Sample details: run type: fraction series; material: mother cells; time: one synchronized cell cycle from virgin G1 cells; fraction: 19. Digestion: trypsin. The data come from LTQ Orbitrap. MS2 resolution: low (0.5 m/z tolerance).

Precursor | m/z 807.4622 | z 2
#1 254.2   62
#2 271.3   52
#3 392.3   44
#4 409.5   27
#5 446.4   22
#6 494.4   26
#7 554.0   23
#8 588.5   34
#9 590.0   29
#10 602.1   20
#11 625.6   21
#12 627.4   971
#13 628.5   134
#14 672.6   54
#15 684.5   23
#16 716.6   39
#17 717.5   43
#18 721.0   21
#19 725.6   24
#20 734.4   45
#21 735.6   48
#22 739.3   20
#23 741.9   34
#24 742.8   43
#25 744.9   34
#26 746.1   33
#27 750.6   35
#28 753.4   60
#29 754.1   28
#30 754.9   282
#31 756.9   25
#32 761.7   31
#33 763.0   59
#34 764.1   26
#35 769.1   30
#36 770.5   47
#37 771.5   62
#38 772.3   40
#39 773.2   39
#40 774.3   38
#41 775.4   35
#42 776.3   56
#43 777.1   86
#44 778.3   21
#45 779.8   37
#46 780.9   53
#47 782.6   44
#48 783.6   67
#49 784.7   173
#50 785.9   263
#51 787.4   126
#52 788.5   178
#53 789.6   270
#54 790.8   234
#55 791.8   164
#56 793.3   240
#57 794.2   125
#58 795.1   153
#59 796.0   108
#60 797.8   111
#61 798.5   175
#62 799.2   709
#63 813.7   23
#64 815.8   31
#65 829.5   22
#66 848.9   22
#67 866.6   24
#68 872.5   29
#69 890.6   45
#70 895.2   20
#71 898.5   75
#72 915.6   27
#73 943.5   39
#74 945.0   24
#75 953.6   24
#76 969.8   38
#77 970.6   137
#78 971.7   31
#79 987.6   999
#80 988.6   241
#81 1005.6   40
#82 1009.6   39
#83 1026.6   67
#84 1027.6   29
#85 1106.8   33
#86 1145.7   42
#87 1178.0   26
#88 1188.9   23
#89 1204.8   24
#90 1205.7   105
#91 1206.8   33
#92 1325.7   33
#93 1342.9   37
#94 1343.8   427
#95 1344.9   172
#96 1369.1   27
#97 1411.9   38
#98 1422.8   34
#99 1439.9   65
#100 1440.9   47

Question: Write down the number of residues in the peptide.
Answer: Residue count: 14.

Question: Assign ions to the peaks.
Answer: 627.4 = y5; 898.5 = y8 +VGD; 1026.6 = y9 +Q; 588.5 = b5; 716.6 = b6 +Q; 872.5 = b8 +VG; 987.6 = b9 +D; 1009.6 = y9-NH3; 970.6 = b9-NH3; 628.5 = y5 iso1; 971.7 = b9-NH3 iso1; 988.6 = b9 iso1; 1027.6 = y9 iso1

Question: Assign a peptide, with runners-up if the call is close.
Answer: {"NR[Label:13C(6)]PTLQVGDLVYAR[Label:13C(6)]": "99%"}

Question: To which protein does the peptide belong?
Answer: Exosome complex component RRP40 (RRP40, Q08285), residues 109 to 122.